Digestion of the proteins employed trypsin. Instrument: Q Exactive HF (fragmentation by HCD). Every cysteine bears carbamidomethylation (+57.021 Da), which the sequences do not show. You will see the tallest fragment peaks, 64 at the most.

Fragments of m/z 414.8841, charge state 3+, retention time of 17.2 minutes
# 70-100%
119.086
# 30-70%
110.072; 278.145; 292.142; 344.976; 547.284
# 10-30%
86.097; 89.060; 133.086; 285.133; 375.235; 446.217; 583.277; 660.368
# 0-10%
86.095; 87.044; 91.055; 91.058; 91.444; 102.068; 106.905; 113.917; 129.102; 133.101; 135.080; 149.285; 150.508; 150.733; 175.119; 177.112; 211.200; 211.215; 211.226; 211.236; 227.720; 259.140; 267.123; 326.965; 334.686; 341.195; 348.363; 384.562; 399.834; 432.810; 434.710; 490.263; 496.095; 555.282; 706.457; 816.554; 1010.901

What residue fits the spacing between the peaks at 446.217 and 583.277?
The difference is 137.060, which corresponds to histidine (H), residue mass 137.059.

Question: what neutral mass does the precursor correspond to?
That works out to 1241.630 Da: (m/z − 1.00728) × 3.

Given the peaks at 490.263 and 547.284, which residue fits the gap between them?
With a residue mass of 57.021, glycine (G) matches the gap of 57.021.

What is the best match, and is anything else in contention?
RMTGHLGDVTR
Reliability: high, 99%

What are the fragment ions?
175.119 = y(1) +R | 375.235 = y(3) +VT | 490.263 = y(4) +D | 547.284 = y(5) +G | 660.368 = y(6) +L | 446.217 = b(4) | 583.277 = b(5) +H | 292.142 = b(5)++ | 434.710 = b(8)++ +LGD | 259.140 = y(2)-NH3 | 555.282 = a(5) | 86.097 = immonium L/I | 110.072 = immonium H

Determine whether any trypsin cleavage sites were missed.
The enzyme failed to cut after R1, giving a count of 1.

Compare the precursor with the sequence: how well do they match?
Using the theoretical m/z of 414.8839, one obtains an error of +0.5 ppm.

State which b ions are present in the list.
b4, b5 and b8.

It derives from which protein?
Large ribosomal subunit protein uL3 (rplC, Q0K619), residues 163 to 173.